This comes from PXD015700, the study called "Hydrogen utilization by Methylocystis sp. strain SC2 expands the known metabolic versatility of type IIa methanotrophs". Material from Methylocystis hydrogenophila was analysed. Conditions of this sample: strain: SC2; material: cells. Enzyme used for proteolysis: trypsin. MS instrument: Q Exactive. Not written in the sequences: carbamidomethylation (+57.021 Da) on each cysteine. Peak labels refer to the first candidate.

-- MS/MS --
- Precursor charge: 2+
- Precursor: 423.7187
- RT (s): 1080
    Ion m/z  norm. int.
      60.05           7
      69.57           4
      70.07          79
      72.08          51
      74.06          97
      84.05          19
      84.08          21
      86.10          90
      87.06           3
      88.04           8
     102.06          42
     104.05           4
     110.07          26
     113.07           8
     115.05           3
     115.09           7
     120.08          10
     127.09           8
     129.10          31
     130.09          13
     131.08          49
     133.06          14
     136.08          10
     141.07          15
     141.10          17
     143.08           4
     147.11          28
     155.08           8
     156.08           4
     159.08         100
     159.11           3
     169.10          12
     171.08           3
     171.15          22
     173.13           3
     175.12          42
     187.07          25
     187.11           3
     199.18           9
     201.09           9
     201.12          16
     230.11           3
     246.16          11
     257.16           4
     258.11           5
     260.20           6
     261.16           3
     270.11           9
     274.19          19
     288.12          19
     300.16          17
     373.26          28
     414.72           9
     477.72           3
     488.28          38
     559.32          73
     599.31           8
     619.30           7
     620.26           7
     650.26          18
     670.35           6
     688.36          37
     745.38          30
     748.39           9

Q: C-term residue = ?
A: The residue is arginine (R).

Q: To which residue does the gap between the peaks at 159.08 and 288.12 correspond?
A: A difference of 129.04 is observed; it matches glutamate (E), residue mass 129.04.

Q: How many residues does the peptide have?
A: Number of residues: 8.

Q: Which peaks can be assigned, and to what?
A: y(1)+ +R (175.12), y(2)+ +V (274.19), y(3)+ +V (373.26), y(4)+ +D (488.28), y(5)+ +A (559.32), y(6)+ +E (688.36), y(7)+ +G (745.38), b(2)+ +TG (159.08), b(3)+ +E (288.12), y(2)-NH3+ (257.16), y(6)-H2O+ (670.35), b(2)-H2O+ (141.07), b(3)-H2O+ (270.11), a(1)+ (74.06), a(2)+ (131.08), precursor-H2O++ (414.72), int. GE (187.07), int. EA (201.09), int. GEA (258.11), imm(V) (72.08), imm(E-H2O) (84.05), imm(D) (88.04), imm(E) (102.06)

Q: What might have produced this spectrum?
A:
* TGEADVVR - 0.99

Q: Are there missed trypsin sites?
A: No, none.

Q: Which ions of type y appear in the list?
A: y1, y2, y3, y4, y5, y6 and y7.

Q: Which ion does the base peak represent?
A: Peak at m/z 159.08, assigned b(2)+: the first 2 residues (TG), charge 1+.

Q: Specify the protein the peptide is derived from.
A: DNA ligase (ligA, A0ABX6EJU9, Methylocystis rosea), residues 438 to 445.